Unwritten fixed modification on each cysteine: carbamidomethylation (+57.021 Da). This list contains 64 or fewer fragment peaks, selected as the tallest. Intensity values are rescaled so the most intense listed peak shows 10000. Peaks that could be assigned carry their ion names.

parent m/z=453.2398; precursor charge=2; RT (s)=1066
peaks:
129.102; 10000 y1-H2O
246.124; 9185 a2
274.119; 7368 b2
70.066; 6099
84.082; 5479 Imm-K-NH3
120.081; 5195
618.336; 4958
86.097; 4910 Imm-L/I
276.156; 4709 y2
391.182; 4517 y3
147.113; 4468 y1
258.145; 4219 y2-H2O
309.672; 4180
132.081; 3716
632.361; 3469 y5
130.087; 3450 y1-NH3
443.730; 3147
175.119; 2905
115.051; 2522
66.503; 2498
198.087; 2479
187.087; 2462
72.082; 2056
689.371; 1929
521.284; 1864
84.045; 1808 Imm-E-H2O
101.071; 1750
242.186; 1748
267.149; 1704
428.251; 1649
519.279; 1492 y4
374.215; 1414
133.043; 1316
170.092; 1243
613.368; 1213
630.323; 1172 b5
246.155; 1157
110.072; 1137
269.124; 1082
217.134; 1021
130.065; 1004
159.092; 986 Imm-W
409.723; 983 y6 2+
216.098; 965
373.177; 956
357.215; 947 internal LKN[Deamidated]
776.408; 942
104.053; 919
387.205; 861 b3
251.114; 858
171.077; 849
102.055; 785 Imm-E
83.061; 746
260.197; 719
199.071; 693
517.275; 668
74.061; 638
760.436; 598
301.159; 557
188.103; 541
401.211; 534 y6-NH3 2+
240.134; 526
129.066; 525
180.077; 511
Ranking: {"SWLKN[Deamidated]EK": 0.99}
Elemental formula: C41H64N10O13 | Theoretical neutral mass: 904.4654 Da | Precursor error: -0.4 ppm | Bonds covered: 6 of 6 | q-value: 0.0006 | Taxon: Myxococcus xanthus

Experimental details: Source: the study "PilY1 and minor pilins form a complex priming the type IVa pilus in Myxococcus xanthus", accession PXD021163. Biological source: Myxococcus xanthus DK 1622. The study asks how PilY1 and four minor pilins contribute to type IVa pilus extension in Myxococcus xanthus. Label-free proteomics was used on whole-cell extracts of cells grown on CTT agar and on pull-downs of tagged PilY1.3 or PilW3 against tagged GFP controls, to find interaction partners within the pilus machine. The sample: strain: DK1622 derivative. The protease used was trypsin. Acquisition instrument: Q Exactive.